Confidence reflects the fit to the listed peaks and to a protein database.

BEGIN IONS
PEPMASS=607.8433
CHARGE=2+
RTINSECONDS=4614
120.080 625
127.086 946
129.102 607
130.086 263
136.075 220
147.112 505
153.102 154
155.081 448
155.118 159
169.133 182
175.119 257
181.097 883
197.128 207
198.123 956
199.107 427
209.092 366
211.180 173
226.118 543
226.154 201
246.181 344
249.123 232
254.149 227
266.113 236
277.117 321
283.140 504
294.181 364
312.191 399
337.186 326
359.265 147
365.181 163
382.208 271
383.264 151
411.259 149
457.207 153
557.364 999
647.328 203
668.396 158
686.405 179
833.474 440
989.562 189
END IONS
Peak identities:
y1+ 147.112
y2+ 246.181
y3+ 359.265
y5+ 557.364
y6+ 686.405
y7+ 833.474
y9+ 989.562
b1+ 155.081
b2+ 226.118
b3+ 283.140
b4+ 382.208
y1-H2O+ 129.102
y1-NH3+ 130.086
y6-H2O+ 668.396
b2-NH3+ 209.092
b3-NH3+ 266.113
b4-NH3+ 365.181
a1+ 127.086
a2+ 198.123
PT-H2O internal 181.097
PT internal 199.107
FE-CO internal 249.123
FE internal 277.117
PTI-H2O internal 294.181
PTI internal 312.191
PTIV internal 411.259
imm(F) 120.080
Sequence: (+26)-QAGVFEPTIVK (prob. 90%)
Modifications: an acetaldehyde adduct on the N-terminus
Precursor error: +1.1 ppm
Bond coverage: 9 of 10
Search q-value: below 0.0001
Organism: Homo sapiens

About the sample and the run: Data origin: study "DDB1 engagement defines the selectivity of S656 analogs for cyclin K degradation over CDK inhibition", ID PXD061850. The sample material stems from Homo sapiens. The study characterises S656, a molecular glue degrader that drives CRL4-dependent degradation of cyclin K, found in a phenotypic screen of primary acute myeloid leukemia specimens. Whole-proteome mass spectrometry compared OCI-AML5 cells treated for 5 hours with 8 µM S656 or DMSO vehicle in biological triplicate. Experimental condition: strain: OCI-AML5; material: cells. The digestion used trypsin. These are HCD spectra acquired on Q Exactive HF.